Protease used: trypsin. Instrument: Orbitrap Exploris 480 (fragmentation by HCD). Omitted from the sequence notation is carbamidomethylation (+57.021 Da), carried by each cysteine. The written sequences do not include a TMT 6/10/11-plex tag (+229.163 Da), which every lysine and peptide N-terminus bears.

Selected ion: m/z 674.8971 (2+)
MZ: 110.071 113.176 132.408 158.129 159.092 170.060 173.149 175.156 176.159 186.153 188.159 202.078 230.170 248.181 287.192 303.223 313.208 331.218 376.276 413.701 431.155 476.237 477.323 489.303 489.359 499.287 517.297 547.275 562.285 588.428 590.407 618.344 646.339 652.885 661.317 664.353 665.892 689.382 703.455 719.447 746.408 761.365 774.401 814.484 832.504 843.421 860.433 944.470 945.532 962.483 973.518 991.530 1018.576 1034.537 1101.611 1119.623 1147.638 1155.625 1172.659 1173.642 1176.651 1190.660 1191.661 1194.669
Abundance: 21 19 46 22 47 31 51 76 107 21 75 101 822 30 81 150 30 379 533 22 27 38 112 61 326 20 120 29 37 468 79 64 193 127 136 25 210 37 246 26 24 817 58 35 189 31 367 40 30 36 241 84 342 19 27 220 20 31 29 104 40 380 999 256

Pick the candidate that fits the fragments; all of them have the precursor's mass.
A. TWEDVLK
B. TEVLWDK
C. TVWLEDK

The answer is A.

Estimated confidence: almost certain, 99%
Annotation:
y1	376.28
y2	489.36
y3	588.43
y4	703.46
y5	832.50
y6	1018.58
b1	331.22
b2	517.30
b3	646.34
b4	761.37
b5	860.43
b6	973.52
y5-H2O	814.48
b2-H2O	499.29
a1	303.22
a2	489.30
a3	618.34
parent-H2O²⁺	665.89
internal-WED	431.16
immonium W	159.09
tag ion	230.17